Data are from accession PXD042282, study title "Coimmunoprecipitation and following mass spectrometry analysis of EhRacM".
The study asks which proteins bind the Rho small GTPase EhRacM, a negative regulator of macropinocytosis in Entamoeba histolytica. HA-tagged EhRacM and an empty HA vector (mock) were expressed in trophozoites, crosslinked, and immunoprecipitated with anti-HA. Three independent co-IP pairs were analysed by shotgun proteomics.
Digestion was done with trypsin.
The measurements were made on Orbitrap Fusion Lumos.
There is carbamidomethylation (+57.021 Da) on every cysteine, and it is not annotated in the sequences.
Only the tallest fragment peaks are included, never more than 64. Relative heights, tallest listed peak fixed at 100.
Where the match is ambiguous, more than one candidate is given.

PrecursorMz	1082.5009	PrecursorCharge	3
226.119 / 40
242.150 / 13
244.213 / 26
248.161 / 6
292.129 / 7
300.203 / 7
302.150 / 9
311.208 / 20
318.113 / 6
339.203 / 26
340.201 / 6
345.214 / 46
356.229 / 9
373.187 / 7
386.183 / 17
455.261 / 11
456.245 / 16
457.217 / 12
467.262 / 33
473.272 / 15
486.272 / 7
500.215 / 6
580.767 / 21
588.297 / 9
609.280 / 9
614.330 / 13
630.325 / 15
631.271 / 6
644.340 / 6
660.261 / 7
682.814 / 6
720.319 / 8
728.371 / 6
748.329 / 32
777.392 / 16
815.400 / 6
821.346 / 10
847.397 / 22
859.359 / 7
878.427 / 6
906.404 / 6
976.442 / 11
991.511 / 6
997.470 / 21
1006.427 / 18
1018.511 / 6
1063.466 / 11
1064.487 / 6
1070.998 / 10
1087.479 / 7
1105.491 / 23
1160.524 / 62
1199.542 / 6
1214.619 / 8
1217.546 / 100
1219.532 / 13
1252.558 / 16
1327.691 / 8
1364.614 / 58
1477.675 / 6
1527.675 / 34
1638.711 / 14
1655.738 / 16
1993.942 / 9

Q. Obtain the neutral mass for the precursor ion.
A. It comes to 3244.481 Da, via (m/z − 1.00728) × 3.

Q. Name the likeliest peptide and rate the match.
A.
1. AQWASAEDFVFPGAIQYFGPSEVCDQPTK (confidence 99%)

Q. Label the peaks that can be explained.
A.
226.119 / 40 [QP internal]
242.150 / 13 [IQ internal]
244.213 / 26 [none]
248.161 / 6 [y2]
292.129 / 7 [QY internal]
300.203 / 7 [none]
302.150 / 9 [FPG internal]
311.208 / 20 [none]
318.113 / 6 [none]
339.203 / 26 [PGAI internal]
340.201 / 6 [none]
345.214 / 46 [y3]
356.229 / 9 [none]
373.187 / 7 [FPGA internal]
386.183 / 17 [b3]
455.261 / 11 [y4-H2O]
456.245 / 16 [y4-NH3]
457.217 / 12 [b4]
467.262 / 33 [PGAIQ internal]
473.272 / 15 [y4]
486.272 / 7 [none]
500.215 / 6 [none]
580.767 / 21 [y10²⁺]
588.297 / 9 [y5]
609.280 / 9 [y11²⁺]
614.330 / 13 [none]
630.325 / 15 [PGAIQY internal]
631.271 / 6 [none]
644.340 / 6 [none]
660.261 / 7 [none]
682.814 / 6 [y12²⁺]
720.319 / 8 [none]
728.371 / 6 [none]
748.329 / 32 [y6]
777.392 / 16 [none]
815.400 / 6 [none]
821.346 / 10 [none]
847.397 / 22 [y7]
859.359 / 7 [b8]
878.427 / 6 [none]
906.404 / 6 [none]
976.442 / 11 [y8]
991.511 / 6 [none]
997.470 / 21 [y18²⁺]
1006.427 / 18 [b9]
1018.511 / 6 [none]
1063.466 / 11 [y9]
1064.487 / 6 [none]
1070.998 / 10 [y19²⁺]
1087.479 / 7 [b10-H2O]
1105.491 / 23 [b10]
1160.524 / 62 [y10]
1199.542 / 6 [y11-H2O]
1214.619 / 8 [none]
1217.546 / 100 [y11]
1219.532 / 13 [none]
1252.558 / 16 [b11]
1327.691 / 8 [none]
1364.614 / 58 [y12]
1477.675 / 6 [b14]
1527.675 / 34 [y13]
1638.711 / 14 [y14-NH3]
1655.738 / 16 [y14]
1993.942 / 9 [y18]